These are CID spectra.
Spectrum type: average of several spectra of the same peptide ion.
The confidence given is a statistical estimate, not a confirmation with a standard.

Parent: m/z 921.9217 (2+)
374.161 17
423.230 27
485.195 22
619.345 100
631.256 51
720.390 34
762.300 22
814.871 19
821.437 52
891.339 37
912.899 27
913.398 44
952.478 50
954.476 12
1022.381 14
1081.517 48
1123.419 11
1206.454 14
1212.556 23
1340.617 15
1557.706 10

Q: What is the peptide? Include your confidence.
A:
- NTASEQMEMTTPVFTR, probability 99%

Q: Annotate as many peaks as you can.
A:
m/z 619.345: y5
m/z 821.437: y7
m/z 631.256: b6
m/z 952.478: y8
m/z 1081.517: y9
m/z 913.398: precursor-NH3 2+
m/z 891.339: b8
m/z 720.390: y6
m/z 912.899: precursor-H2O 2+
m/z 423.230: y3
m/z 1212.556: y10
m/z 485.195: b5-H2O
m/z 762.300: b7
m/z 374.161: b4
m/z 1340.617: y11
m/z 1206.454: b11-H2O
m/z 1022.381: b9
m/z 1123.419: b10

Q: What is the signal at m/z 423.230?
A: The signal at m/z 423.230 is annotated y3: the last 3 residues (FTR), charge 1+.